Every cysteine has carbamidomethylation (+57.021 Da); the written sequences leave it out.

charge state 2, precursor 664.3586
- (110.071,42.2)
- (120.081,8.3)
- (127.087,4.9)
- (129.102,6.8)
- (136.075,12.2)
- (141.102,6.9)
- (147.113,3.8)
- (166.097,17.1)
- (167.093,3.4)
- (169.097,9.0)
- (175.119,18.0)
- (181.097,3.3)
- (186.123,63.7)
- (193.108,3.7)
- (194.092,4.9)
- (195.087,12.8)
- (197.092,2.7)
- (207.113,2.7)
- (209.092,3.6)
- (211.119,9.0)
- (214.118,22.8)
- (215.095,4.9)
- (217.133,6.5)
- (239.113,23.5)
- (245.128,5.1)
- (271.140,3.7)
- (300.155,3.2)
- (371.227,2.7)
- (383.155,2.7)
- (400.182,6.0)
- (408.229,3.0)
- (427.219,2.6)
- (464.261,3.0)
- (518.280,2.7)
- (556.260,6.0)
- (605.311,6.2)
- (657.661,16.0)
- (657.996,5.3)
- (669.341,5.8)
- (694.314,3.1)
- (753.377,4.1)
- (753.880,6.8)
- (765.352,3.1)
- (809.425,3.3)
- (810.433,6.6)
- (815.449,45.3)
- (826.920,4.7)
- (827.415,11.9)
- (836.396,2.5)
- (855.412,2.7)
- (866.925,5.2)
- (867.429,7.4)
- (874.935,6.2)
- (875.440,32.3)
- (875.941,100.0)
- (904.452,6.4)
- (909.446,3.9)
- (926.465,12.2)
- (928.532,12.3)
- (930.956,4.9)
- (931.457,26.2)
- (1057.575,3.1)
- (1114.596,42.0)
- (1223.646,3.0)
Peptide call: NVGELPLSEELK, 0.99
Modified residues: none | Chemical formula: C58H98N14O21 | Calculated mass: 1326.7031 Da | Residues whose order the peaks leave open: N1-V2, P6-L7, E9-L11
Assigned peaks:
129.102 → y1-18
147.113 → y1
186.123 → a2
197.092 → b2-17
214.118 → b2
271.140 → b3
300.155 → internal-GEL
371.227 → y3-18
383.155 → b4-17
400.182 → b4
408.229 → y7^2
427.219 → internal-PLSE
518.280 → y4
556.260 → internal-PLSEE
605.311 → y5
669.341 → internal-PLSEEL
810.433 → b8
815.449 → y7
928.532 → y8
1057.575 → y9
1114.596 → y10

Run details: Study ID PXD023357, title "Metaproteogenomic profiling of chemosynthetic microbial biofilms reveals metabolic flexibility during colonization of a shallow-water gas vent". Recorded for this sample: organism: microbial mat metagenome (Epsilon- and Gammaproteobacteria); material: filamentous microbial biofilm; setting: shallow-water marine gas vent, about 3 m depth; extract: total protein, Laemmli buffer and urea, in-gel trypsin digest; method: label-free nanoLC-MS/MS, C18, Q Exactive HF, data-dependent acquisition. Proteins were subjected to digestion with trypsin.